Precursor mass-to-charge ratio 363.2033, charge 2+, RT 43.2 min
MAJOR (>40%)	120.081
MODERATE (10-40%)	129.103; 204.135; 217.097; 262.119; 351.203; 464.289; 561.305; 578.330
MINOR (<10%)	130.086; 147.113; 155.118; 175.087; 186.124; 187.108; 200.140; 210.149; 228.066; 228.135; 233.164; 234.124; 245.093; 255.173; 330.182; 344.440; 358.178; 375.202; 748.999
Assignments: 120.081 -> imm(F), 204.135 -> y2, 351.203 -> y3, 561.305 -> y5-NH3, 464.289 -> y4, 578.330 -> y5, 262.119 -> b2, 129.103 -> y1-H2O, 245.093 -> b2-NH3, 147.113 -> y1, 228.135 -> internal NL, 186.124 -> y2-H2O, 200.140 -> internal NL-CO, 130.086 -> y1-NH3, 234.124 -> a2, 375.202 -> b3, 358.178 -> b3-NH3, 187.108 -> y2-NH3
Peptide call: FNLFGK (prob. 0.99)
Modifications: none
Elemental formula: C36H52N8O8
Calculated monoisotopic mass: 724.3908 Da
Bond coverage: 5 of 5
Protein match: Zinc transporter 7 (SLC30A7, Q8NEW0)
Taxon: Homo sapiens
Observed mass: 724.392 Da

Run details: Derived from Homo sapiens. The proteins had been digested by trypsin. The experiment used HCD for fragmentation.